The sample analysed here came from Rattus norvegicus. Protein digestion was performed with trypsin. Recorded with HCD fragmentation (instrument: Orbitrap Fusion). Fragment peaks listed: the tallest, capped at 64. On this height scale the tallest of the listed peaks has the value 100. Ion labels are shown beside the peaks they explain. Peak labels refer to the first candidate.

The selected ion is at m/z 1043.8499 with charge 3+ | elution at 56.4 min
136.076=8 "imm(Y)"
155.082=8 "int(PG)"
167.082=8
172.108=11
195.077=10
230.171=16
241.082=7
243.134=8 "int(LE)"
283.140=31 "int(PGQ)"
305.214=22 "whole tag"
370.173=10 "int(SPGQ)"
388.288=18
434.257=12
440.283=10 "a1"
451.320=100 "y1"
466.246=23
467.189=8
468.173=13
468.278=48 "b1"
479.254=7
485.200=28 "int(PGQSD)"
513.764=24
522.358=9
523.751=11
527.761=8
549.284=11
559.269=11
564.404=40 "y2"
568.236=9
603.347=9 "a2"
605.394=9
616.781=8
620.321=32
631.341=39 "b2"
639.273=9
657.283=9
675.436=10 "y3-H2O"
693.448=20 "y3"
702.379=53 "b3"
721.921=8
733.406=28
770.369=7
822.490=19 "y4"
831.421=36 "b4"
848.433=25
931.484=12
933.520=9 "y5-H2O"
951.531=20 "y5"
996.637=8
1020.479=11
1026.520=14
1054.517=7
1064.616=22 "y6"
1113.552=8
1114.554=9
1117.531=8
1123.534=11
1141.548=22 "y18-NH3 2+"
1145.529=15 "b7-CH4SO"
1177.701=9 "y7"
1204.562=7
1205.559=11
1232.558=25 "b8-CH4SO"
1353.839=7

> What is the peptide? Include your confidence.
[+304.2071]-YYAEM[+15.9949]C[+57.0215]ASPGQSDTALLEEELK[+304.2071] (confidence 98%)

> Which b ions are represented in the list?
b1, b2, b3 and b4.

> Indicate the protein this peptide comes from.
RCG40012, isoform CRA_a (Pgm2l1, A6I6M0), residues 577 to 598 (shared; other genes: 1).

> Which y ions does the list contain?
y1, y2, y3, y4, y5, y6 and y7.